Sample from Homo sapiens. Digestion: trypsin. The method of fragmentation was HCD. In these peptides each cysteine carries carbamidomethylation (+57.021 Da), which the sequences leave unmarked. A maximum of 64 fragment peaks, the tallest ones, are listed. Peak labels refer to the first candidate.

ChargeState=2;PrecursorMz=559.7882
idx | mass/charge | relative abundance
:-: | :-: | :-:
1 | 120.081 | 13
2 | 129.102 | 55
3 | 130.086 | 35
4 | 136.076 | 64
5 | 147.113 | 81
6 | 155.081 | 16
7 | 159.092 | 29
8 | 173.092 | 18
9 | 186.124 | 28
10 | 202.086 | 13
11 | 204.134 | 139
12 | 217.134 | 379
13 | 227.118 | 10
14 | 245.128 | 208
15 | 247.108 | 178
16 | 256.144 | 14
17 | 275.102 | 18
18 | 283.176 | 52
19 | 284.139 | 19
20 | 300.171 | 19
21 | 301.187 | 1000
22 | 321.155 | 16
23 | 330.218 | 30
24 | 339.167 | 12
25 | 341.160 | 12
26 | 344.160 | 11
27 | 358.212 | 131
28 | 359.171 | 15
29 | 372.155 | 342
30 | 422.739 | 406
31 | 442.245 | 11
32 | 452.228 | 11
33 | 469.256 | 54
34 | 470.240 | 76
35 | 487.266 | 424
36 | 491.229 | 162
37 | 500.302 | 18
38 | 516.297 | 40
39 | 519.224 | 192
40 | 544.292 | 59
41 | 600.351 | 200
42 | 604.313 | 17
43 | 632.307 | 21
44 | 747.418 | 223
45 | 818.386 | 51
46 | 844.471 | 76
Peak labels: {"147.113": "y1", "204.134": "y2", "301.187": "y3", "487.266": "y4", "600.351": "y5", "747.418": "y6", "844.471": "y7", "422.739": "y7^2+", "275.102": "b2", "372.155": "b3", "519.224": "b4", "632.307": "b5", "818.386": "b6", "129.102": "y1-H2O", "130.086": "y1-NH3", "186.124": "y2-H2O", "283.176": "y3-H2O", "469.256": "y4-H2O", "470.240": "y4-NH3", "247.108": "a2", "344.160": "a3", "491.229": "a4", "604.313": "a5", "155.081": "int PG", "217.134": "int PF-CO", "245.128": "int PF", "256.144": "int WP-CO", "284.139": "int WP", "300.171": "int LW", "341.160": "int WPG", "358.212": "int PFL", "544.292": "int PFLW", "120.081": "F immonium", "136.076": "Y immonium", "159.092": "W immonium"}
ID: (pyro)-QYPFLWPGK (confident, 99%)
Chemical formula: C58H75N11O12
Calculated monoisotopic mass: 1117.5597 Da
Intensity explained: 96%
Bonds covered: 7 of 8
Protein match: PI-PLC X domain-containing protein 2 (PLCXD2, Q0VAA5)
Location: 220-228
Measured neutral mass: 1117.562 Da
Order not fixed by the main ion series: Q1-Y2